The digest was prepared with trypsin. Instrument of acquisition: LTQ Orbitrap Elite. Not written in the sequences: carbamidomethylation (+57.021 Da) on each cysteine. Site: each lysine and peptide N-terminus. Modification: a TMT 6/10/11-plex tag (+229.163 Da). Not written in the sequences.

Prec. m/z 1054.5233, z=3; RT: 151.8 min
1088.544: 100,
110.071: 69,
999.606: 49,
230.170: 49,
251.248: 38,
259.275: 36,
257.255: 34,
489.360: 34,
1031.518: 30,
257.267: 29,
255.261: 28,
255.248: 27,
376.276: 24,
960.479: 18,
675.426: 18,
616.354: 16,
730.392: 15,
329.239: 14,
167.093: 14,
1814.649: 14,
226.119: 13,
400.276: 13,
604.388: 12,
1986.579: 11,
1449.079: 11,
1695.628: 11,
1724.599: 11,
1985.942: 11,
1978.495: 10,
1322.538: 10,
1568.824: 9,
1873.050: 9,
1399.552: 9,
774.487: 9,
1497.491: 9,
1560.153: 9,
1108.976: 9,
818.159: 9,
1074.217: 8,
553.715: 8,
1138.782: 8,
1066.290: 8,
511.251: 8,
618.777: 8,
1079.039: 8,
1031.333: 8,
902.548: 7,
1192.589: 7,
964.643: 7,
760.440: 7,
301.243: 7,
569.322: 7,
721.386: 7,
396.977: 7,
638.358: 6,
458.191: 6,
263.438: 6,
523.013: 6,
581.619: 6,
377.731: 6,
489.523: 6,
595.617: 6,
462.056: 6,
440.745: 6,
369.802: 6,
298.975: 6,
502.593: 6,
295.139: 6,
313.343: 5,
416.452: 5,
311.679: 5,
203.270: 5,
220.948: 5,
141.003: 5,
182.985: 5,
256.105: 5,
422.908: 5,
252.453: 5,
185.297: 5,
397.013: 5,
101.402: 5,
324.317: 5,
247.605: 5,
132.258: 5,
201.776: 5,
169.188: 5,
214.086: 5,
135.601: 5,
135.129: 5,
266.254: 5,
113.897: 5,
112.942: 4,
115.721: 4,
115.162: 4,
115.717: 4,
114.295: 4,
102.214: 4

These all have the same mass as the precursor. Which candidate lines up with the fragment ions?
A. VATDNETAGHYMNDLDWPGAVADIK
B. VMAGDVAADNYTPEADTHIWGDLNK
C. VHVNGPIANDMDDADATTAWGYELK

A: VATDNETAGHYMNDLDWPGAVADIK. Looking at matched b and y ions, we get 14 for A, 2 for B and 3 for C.

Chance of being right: 0.99
Interpreted peaks:
y1 +K: 376.276
y2 +I: 489.360
y3 +D: 604.388
y4 +A: 675.426
y5 +V: 774.487
y7 +GA: 902.548
y8 +P: 999.606
b1 +V: 329.239
b2 +A: 400.276
b4 +TD: 616.354
b5 +N: 730.392
b7 +ET: 960.479
b8 +A: 1031.518
b9 +G: 1088.544
a1: 301.243
int. PGA: 226.119
int. NDLD: 458.191
int. PGAVAD: 511.251
immonium H: 110.071
tag ion: 230.170